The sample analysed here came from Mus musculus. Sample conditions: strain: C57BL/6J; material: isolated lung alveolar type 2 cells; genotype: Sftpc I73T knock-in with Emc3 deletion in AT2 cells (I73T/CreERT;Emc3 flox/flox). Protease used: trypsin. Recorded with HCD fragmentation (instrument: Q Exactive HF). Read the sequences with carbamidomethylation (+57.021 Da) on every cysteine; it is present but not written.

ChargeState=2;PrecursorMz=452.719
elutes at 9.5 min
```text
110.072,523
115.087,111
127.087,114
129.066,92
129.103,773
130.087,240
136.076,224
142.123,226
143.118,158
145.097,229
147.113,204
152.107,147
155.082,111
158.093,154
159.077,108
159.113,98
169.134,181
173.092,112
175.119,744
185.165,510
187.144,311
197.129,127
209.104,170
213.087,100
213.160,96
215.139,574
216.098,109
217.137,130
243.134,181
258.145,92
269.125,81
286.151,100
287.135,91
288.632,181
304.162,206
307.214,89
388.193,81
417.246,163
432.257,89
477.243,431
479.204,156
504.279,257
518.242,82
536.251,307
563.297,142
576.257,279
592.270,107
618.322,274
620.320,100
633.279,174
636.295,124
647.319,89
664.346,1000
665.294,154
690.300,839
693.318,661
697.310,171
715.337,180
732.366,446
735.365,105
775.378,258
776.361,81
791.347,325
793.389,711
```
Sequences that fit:
1. LTGGPGCSR	99%
PTMs: only the fixed ones
Calculated monoisotopic mass: 903.4233 Da
Backbone bonds with an ion: 6 of 8
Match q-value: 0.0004
Protein match: FH1/FH2 domain-containing protein 1 (Fhod1, Q6P9Q4)
Position in protein: 668-676
Taxon: Mus musculus
Measured neutral mass: 903.423 Da
Residues the ladder does not order: G6-S8
Marked peaks: 158.093 is y1-NH3; 175.119 is y1; 187.144 is a2; 197.129 is b2-H2O; 215.139 is b2; 216.098 is int TGG; 269.125 is int GGPG; 288.632 is y5(2+); 479.204 is y4; 576.257 is y5; 633.279 is y6; 690.300 is y7; 791.347 is y8